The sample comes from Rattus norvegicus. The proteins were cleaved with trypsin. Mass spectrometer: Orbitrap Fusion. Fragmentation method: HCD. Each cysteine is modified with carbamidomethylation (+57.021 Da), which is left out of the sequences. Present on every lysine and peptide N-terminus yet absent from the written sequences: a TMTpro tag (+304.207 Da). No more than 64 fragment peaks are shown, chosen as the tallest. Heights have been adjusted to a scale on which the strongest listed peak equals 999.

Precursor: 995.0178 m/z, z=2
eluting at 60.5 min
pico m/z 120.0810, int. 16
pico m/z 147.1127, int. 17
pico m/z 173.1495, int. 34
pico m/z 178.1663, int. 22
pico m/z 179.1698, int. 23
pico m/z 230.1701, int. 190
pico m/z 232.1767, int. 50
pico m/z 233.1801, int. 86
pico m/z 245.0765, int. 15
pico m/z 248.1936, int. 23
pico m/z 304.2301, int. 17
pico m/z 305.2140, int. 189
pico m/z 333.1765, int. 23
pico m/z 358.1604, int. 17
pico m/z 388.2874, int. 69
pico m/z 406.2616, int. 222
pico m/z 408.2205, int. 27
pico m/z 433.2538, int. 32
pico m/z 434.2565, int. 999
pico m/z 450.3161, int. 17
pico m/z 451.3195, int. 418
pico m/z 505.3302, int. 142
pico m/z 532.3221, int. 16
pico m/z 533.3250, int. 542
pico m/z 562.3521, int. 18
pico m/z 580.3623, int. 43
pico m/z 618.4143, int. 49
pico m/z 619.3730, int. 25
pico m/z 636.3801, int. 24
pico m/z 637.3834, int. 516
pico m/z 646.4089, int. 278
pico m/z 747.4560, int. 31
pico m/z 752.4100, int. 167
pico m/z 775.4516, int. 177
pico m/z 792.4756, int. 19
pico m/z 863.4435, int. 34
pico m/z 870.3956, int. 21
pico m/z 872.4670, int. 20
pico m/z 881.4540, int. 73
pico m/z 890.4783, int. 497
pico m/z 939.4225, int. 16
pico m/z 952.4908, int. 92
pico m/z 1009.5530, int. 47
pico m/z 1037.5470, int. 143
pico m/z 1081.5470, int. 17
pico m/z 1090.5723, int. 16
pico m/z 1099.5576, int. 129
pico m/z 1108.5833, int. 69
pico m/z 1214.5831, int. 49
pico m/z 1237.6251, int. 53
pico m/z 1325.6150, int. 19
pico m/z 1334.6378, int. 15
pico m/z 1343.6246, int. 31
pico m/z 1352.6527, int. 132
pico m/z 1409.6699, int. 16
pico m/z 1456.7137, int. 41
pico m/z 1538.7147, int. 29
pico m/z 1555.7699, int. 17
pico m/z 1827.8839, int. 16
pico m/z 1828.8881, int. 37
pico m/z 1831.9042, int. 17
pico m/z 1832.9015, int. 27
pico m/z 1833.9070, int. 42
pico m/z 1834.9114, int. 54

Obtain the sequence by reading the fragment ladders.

The precursor is at m/z 995.0178, its charge is 2+, and its neutral mass is 1988.021 Da.

Series: y; read from: C-terminus; start: water plus a proton (19.018):
y1 451.3195: +432.3017 = K(+304.21)
y2 580.3623: +129.0428 = E
y3 637.3834: +57.0211 = G
y4 752.4100: +115.0266 = D
y5 881.4540: +129.0440 = E
y6 952.4908: +71.0368 = A
y7 1099.5576: +147.0668 = F
y8 1214.5831: +115.0255 = D
y9 1343.6246: +129.0415 = E
y10 1456.7137: +113.0891 = L/I
y11 1555.7699: +99.0562 = V
The gap from the last y ion to the whole peptide (MH+) is 433.26, which corresponds to E with the terminal +304.21

b ions, from the N-terminus, starting at a proton (1.007):
b1 434.2565: +433.2492 = E with the terminal +304.21
b2 533.3250: +99.0685 = V
b3 646.4089: +113.0839 = L/I
b4 775.4516: +129.0427 = E
b5 890.4783: +115.0267 = D
b6 1037.5470: +147.0687 = F
b7 1108.5833: +71.0363 = A
b8 1237.6251: +129.0418 = E
b9 1352.6527: +115.0276 = D
b10 1409.6699: +57.0172 = G
b11 1538.7147: +129.0448 = E
Step from the final b ion to the whole peptide (MH+ - H2O): 432.30 = K(+304.21)

The matched sequence, EVLEDFAEDGEK, has a theoretical mass of 1988.024 Da. These steps cannot tell L from I.

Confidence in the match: 99%
Fragment matches: 434.2565 b1; 533.3250 b2; 637.3834 y3; 890.4783 b5; 451.3195 y1; 646.4089 b3; 406.2616 a1; 305.2140 cleaved tag; 775.4516 b4; 752.4100 y4; 1037.5470 b6; 505.3302 a2; 1352.6527 b9; 1099.5576 y7; 952.4908 y6; 881.4540 y5; 1108.5833 b7; 1237.6251 b8; 1214.5831 y8; 618.4143 a3; 1009.5530 a6; 580.3623 y2; 1456.7137 y10; 863.4435 y5-H2O; 747.4560 a4; 1343.6246 y9; 1538.7147 b11; 619.3730 y3-H2O; 872.4670 b5-H2O; 1325.6150 y9-H2O; 562.3521 y2-H2O; 358.1604 LED internal; 1081.5470 y7-H2O; 1555.7699 y11; 1090.5723 b7-H2O; 120.0810 imm. F; 1409.6699 b10; 1334.6378 b9-H2O; 245.0765 ED internal